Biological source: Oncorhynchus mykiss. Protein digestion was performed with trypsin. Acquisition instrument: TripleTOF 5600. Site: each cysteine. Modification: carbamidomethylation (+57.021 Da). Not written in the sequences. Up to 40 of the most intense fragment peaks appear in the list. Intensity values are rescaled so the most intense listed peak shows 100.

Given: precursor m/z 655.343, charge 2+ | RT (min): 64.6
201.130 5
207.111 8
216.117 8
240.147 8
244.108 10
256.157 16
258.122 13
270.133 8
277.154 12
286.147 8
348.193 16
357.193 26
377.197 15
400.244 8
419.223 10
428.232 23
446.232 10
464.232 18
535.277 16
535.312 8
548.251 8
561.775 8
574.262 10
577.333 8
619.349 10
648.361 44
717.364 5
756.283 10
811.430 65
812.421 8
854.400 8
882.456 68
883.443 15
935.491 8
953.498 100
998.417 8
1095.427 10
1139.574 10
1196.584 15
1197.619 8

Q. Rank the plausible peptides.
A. LGWAAYLASTEK (very strong, 99%)

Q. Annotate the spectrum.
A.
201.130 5 unassigned
207.111 8 unassigned
216.117 8 unassigned
240.147 8 unassigned
244.108 10 int(GW)
256.157 16 unassigned
258.122 13 int(WA)
270.133 8 unassigned
277.154 12 int(YL)
286.147 8 unassigned
348.193 16 int(AYL)
357.193 26 b3
377.197 15 y3
400.244 8 unassigned
419.223 10 unassigned
428.232 23 b4
446.232 10 y4-18
464.232 18 y4
535.277 16 y5
535.312 8 unassigned
548.251 8 unassigned
561.775 8 y10-17^2
574.262 10 unassigned
577.333 8 unassigned
619.349 10 unassigned
648.361 44 y6
717.364 5 unassigned
756.283 10 unassigned
811.430 65 y7
812.421 8 unassigned
854.400 8 unassigned
882.456 68 y8
883.443 15 unassigned
935.491 8 y9-18
953.498 100 y9
998.417 8 unassigned
1095.427 10 unassigned
1139.574 10 y10
1196.584 15 y11
1197.619 8 unassigned

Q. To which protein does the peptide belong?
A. Uncharacterized protein (GSONMT00072970001, A0A060WE78), residues 555 to 566 (shared; other genes: 18).